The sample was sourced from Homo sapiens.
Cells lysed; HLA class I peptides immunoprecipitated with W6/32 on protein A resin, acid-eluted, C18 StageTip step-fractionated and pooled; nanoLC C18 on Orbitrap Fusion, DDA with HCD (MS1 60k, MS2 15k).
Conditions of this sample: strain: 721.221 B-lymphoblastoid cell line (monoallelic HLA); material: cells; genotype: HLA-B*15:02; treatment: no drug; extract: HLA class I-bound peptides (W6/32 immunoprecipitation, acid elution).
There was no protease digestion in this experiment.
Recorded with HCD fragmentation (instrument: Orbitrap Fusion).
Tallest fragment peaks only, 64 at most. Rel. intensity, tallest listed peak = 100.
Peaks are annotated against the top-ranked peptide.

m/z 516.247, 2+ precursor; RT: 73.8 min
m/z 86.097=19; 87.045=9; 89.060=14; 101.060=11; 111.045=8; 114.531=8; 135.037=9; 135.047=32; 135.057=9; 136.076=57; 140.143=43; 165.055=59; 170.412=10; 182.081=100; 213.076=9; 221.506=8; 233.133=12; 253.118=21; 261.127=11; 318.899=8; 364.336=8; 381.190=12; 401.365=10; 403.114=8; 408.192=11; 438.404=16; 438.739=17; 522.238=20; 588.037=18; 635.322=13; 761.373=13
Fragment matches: {"86.097": "immonium L/I", "136.076": "immonium Y", "182.081": "y1", "233.133": "a2", "253.118": "y2", "261.127": "b2", "408.192": "b3", "522.238": "b4", "635.322": "b5"}
What it could be:
#1 M(ox)LFNLGSAY (prob. 99%)
Calculated monoisotopic mass: 1030.4794 Da
Intensity explained: 44%
Cleavages seen: 6 of 8
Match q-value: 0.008
Measured neutral mass: 1030.479 Da